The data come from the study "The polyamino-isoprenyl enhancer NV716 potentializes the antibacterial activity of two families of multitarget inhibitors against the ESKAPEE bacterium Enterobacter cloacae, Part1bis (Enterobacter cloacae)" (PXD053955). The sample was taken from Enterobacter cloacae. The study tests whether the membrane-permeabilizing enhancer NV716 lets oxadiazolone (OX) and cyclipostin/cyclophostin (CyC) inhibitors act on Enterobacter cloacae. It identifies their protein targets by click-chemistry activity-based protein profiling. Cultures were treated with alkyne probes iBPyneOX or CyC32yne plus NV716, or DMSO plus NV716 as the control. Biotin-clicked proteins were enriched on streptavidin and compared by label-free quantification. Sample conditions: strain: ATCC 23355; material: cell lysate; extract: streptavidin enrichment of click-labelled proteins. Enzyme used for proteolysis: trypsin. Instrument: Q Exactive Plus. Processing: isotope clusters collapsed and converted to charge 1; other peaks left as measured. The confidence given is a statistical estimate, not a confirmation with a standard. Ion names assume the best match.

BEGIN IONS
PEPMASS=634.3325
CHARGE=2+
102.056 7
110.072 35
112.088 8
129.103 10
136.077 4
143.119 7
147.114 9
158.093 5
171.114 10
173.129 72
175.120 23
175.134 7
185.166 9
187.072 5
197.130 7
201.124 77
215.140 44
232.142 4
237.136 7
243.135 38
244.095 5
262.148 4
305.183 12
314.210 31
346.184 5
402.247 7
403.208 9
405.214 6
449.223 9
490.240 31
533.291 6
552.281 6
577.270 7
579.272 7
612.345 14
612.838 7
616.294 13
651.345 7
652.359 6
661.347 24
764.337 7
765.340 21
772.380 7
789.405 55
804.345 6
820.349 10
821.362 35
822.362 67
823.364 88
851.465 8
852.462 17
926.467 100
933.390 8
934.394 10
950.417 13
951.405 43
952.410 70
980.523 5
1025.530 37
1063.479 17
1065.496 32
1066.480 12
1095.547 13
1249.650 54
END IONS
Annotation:
mz,ion
175.120,y1+ +R
402.247,y4+ +GGL
533.291,y5+ +M
661.347,y6+ +Q
789.405,y7+ +Q
926.467,y8+ +H
1025.530,y9+ +V
243.135,b2+ +EI
158.093,y1-NH3+
772.380,y7-NH3+
102.056,a1+
215.140,a2+
314.210,a3+
110.072,imm H
112.088,imm R-NH3
Leading candidate: EIVHQQMGGLR, probability 99%
PTMs: none
Formula: C53H90N18O16S
Monoisotopic mass: 1266.6503 Da
Matched intensity: 32%
Bond coverage: 7 of 10
Source protein: Inosine-5'-monophosphate dehydrogenase (guaB, A0A7H8UEE8)
Taxon: Enterobacter cloacae